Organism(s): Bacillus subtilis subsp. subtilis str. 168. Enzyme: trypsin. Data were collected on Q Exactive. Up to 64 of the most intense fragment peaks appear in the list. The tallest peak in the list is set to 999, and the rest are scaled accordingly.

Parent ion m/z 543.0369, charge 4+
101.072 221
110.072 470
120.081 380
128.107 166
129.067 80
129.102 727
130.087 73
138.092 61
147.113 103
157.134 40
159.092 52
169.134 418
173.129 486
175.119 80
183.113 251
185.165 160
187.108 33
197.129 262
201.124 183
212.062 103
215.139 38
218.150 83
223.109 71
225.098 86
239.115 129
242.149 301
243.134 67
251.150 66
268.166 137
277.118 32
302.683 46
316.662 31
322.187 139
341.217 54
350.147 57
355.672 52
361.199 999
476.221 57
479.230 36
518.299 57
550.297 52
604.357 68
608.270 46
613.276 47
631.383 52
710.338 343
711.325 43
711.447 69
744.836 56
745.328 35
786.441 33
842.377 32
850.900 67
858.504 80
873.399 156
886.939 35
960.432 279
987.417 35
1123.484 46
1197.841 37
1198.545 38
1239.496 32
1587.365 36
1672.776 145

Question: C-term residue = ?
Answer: That is arginine (R).

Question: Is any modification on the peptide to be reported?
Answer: No, none.

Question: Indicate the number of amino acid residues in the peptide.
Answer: 18 residues.

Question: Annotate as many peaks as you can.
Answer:
a2	101.072
imm(H)	110.072
imm(F)	120.081
b2	129.067
imm(W)	159.092
y1	175.119
int IT-18	197.129
int IT	215.139
int HS	225.098
int TH	239.115
b3	242.149
int LE	243.134
int EF	277.118
b4	341.217
int PHD	350.147
y5^2	355.672
y2	361.199
y3	476.221
int KLEF	518.299
y4	613.276
y5	710.338
b7	711.447
y13^2	850.900
b8	858.504
y6	873.399
y7	960.432
y9	1198.545

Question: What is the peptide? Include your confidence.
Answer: GALVKLEFITHSYPHDWR
P(correct): 0.99

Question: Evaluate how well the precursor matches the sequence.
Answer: Theoretical m/z 543.0365; mass error +0.8 ppm.

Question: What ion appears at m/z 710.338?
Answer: Assignment for m/z 710.338: y5, i.e. the last 5 residues (PHDWR), charge 1+.